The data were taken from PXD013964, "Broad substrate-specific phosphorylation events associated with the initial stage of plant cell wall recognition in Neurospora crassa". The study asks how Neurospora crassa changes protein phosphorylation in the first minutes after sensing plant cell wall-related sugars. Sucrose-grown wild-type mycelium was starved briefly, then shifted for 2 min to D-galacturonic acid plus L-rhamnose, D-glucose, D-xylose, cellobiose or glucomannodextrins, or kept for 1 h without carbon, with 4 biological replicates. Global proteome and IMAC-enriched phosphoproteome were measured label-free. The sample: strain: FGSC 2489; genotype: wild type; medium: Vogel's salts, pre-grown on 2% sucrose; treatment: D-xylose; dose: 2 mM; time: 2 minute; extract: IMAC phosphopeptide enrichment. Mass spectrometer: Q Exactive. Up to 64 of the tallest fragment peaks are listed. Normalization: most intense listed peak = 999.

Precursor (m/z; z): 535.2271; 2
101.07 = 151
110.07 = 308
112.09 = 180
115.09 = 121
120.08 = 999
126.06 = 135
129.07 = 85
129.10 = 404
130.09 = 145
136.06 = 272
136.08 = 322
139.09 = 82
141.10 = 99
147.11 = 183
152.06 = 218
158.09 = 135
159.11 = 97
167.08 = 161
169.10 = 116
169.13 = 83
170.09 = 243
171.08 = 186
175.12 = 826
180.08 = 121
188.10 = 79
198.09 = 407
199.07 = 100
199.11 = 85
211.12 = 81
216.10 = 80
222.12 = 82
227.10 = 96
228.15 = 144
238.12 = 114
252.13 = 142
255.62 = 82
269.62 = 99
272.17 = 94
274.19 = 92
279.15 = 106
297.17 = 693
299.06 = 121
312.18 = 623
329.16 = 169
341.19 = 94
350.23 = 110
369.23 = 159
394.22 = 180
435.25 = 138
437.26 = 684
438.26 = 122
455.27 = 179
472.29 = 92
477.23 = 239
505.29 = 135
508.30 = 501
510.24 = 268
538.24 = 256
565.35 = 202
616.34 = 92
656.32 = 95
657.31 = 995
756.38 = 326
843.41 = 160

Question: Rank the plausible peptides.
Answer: QSVFS(ph)EHR [confident]

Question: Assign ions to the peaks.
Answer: 101.07 -> a1, 110.07 -> imm(H), 112.09 -> imm(R-NH3), 120.08 -> imm(F), 158.09 -> y1-NH3, 175.12 -> y1, 188.10 -> a2, 198.09 -> b2-H2O, 199.07 -> b2-NH3, 216.10 -> b2, 255.62 -> y4-H3PO4 2+, 297.17 -> b3-H2O, 312.18 -> y2, 329.16 -> y5-H3PO4 2+, 510.24 -> y4-H3PO4, 657.31 -> y5-H3PO4, 756.38 -> y6-H3PO4, 843.41 -> y7-H3PO4

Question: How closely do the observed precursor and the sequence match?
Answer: From the calculated m/z, 535.2268, an error of +0.6 ppm follows.